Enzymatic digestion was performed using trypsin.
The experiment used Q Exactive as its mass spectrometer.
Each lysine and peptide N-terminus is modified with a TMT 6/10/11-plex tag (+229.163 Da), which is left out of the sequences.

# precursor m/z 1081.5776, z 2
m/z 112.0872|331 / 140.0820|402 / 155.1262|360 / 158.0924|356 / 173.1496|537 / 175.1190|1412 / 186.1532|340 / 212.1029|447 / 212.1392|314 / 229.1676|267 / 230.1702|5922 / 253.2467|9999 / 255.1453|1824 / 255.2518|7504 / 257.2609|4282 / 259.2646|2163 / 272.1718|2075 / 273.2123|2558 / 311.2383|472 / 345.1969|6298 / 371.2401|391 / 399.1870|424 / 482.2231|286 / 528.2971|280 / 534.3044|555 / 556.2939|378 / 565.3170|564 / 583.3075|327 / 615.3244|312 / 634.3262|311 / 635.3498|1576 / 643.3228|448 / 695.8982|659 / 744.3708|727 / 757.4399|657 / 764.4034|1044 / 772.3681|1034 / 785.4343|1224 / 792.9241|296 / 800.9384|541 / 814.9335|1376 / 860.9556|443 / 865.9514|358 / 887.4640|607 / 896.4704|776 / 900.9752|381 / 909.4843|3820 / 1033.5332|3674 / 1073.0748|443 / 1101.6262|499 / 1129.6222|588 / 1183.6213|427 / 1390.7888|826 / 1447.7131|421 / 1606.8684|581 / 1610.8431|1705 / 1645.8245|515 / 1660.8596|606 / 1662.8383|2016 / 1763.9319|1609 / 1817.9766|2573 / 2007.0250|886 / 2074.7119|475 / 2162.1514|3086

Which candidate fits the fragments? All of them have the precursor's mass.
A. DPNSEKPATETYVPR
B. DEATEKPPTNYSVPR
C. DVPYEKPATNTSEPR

Answer A: DPNSEKPATETYVPR. b and y ions matched to peaks: 19 for A, 7 for B and 5 for C.

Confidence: 99%
Annotated peaks: 112.09 is imm. R-NH3, 158.09 is y1-NH3, 175.12 is y1, 212.10 is internal PN, 230.17 is cleaved tag, 255.15 is y2-NH3, 272.17 is y2, 345.20 is b1, 371.24 is y3, 399.19 is internal PATE, 528.30 is a3, 534.30 is y4, 556.29 is b3, 635.35 is y5, 643.32 is b4, 695.90 is y10 2+, 744.37 is a5, 772.37 is b5, 785.43 is internal PNSEK, 814.93 is b11 2+, 860.96 is y13 2+, 887.46 is b12-H2O 2+, 896.47 is b12 2+, 900.98 is y14-NH3 2+, 909.48 is y14 2+, 1033.53 is y9, 1073.07 is parent-NH3 2+, 1101.63 is a6, 1129.62 is b6, 1390.79 is y10, 1606.87 is y12, 1610.84 is b11-H2O, 1817.98 is y14, 2162.15 is parent